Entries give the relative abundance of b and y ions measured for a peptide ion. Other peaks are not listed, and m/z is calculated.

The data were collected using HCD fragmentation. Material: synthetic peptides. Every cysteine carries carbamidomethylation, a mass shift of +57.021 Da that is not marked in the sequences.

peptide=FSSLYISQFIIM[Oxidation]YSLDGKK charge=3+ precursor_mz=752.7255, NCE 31
```
147.113  22% [y1]
235.108  100% [b2]
275.208  9% [y2]
322.140  34% [b3]
332.229  63% [y3]
405.721  2% [y7^2+]
435.224  9% [b4]
447.256  38% [y4]
479.239  11% [y8^2+]
535.781  14% [y9^2+]
560.340  33% [y5]
592.323  8% [y10^2+]
598.287  13% [b5]
647.372  55% [y6]
665.857  22% [y11^2+]
711.371  10% [b6]
729.887  13% [y12^2+]
773.403  100% [y13^2+]
810.436  67% [y7]
829.945  75% [y14^2+]
911.476  95% [y15^2+]
926.462  10% [b8]
957.471  82% [y8]
968.018  19% [y16^2+]
1011.534  40% [y17^2+]
1055.050  23% [y18^2+]
1055.532  35% [b18^2+]
1070.555  98% [y9]
1073.530  17% [b9]
1183.639  51% [y10]
1186.614  3% [b10]
1330.708  40% [y11]
1458.766  9% [y12]
1545.798  30% [y13]
1658.882  6% [y14]
```

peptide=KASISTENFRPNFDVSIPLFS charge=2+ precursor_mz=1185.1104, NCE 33
```
200.139  9% [b2]
253.118  52% [y2]
287.171  7% [b3]
366.202  6% [y3]
400.255  9% [b4]
463.255  100% [y4]
487.287  4% [b5]
576.339  8% [y5]
673.347  2% [b12^2+]
717.378  4% [b7]
746.881  2% [b13^2+]
804.394  42% [b14^2+]
831.421  5% [b8]
853.928  19% [b15^2+]
897.444  64% [b16^2+]
953.987  29% [b17^2+]
978.489  2% [b9]
1002.513  10% [b18^2+]
1059.055  8% [b19^2+]
1132.589  4% [b20^2+]
1134.590  10% [b10]
1345.686  2% [b12]
```

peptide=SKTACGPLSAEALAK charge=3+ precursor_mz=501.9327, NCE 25
```
147.113  4% [y1]
216.134  10% [b2]
218.150  7% [y2]
274.628  1% [b5^2+]
301.679  3% [y6^2+]
303.139  6% [b6^2+]
317.182  1% [b3]
331.234  5% [y3]
345.195  9% [y7^2+]
351.666  21% [b7^2+]
388.219  3% [b4]
402.271  10% [y4]
408.208  6% [b8^2+]
450.263  17% [y9^2+]
451.724  7% [b9^2+]
478.774  4% [y10^2+]
487.242  1% [b10^2+]
531.314  23% [y5]
548.250  7% [b5]
551.763  1% [b11^2+]
558.790  5% [y11^2+]
594.308  1% [y12^2+]
602.351  37% [y6]
605.271  43% [b6]
643.824  1% [b13^2+]
644.832  2% [y13^2+]
689.383  100% [y7]
702.324  4% [b7]
708.879  1% [y14^2+]
802.467  18% [y8]
815.408  14% [b8]
899.520  5% [y9]
902.440  3% [b9]
956.541  4% [y10]
973.477  1% [b10]
1116.572  1% [y11]
1173.557  1% [b12]
```

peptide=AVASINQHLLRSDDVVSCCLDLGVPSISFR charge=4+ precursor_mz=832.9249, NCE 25
```
171.113  8% [b2]
175.119  6% [y1]
242.150  5% [b3]
353.698  24% [y6^2+]
409.219  5% [y3]
609.336  7% [y5]
706.388  100% [y6]
760.894  9% [b14^2+]
762.371  5% [y13^2+]
805.457  9% [y7]
810.429  26% [b15^2+]
821.426  6% [b8]
859.963  29% [b16^2+]
862.478  53% [y8]
882.444  5% [y23^3+]
903.479  10% [b17^2+]
904.955  5% [y16^2+]
934.510  4% [b9]
962.469  7% [y17^2+]
983.494  8% [b18^2+]
1063.510  12% [b19^2+]
1090.589  16% [y10]
1120.052  6% [b20^2+]
1177.565  34% [b21^2+]
1262.618  17% [b23^2+]
1312.152  7% [b24^2+]
```

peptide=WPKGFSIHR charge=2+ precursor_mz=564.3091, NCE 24
```
175.119  10% [y1]
284.139  8% [b2]
312.178  1% [y2]
358.696  2% [y6^2+]
412.234  7% [b3]
422.743  100% [y7^2+]
469.256  2% [b4]
471.269  61% [y8^2+]
512.294  5% [y4]
616.324  1% [b5]
659.362  6% [y5]
716.384  41% [y6]
844.479  22% [y7]
941.532  11% [y8]
953.499  4% [b8]
```

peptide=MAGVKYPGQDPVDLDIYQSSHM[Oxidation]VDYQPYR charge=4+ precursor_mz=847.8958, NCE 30
```
175.119  27% [y1]
203.085  57% [b2]
260.106  46% [b3]
359.175  27% [b4]
435.235  73% [y3]
487.270  10% [b5]
524.250  13% [b10^2+]
563.294  28% [y4]
572.776  12% [b11^2+]
612.777  13% [y9^2+]
650.333  82% [b6]
656.293  10% [y10^2+]
699.809  12% [y11^2+]
726.357  100% [y5]
763.838  9% [y12^2+]
781.363  8% [y19^3+]
804.407  14% [b8]
841.384  45% [y6]
901.912  24% [y14^2+]
932.466  24% [b9]
940.452  34% [y7]
959.425  29% [y15^2+]
1015.967  12% [y16^2+]
1039.499  5% [b19^2+]
1047.493  73% [b10]
1073.481  49% [y17^2+]
1087.488  26% [y8]
1123.015  8% [y18^2+]
1171.542  20% [y19^2+]
1224.547  17% [y9]
1311.579  11% [y10]
1370.121  7% [y23^2+]
1398.611  23% [y11]
1526.669  9% [y12]
1689.733  12% [y13]
```